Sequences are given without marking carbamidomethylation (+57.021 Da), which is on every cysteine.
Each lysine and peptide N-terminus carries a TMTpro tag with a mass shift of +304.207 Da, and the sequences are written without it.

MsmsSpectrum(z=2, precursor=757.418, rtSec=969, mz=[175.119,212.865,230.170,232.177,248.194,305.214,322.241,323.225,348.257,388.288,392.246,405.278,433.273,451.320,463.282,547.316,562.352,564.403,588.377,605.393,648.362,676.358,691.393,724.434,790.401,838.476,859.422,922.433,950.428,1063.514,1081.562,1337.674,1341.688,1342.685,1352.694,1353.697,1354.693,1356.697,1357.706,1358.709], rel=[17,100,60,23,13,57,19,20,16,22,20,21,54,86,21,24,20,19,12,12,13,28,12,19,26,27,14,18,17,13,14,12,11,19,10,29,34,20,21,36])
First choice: QNENCLK [secure]
Modifications: only the fixed ones
Calculated mass: 1512.8216 Da
Bond coverage: 6 of 6
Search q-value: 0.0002
From protein: Anoctamin (Ano3, F1M0A0)
Protein positions: 856-862
Species: Rattus norvegicus
Residues the ladder does not order: none
Ion assignments:
ion	m/z
y1	451.320
intact tag	305.214
b1	433.273
b3	676.358
y4	838.476
b4	790.401
b2	547.316
a1	405.278
y3	724.434
y2	564.403
a5	922.433
b5	950.428
y6	1081.562
b6	1063.514
a3	648.362

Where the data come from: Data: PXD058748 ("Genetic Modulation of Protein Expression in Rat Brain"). Derived from Rattus norvegicus. The sample: material: whole brain. Protease used: trypsin. How were the spectra acquired? On Orbitrap Fusion, using HCD.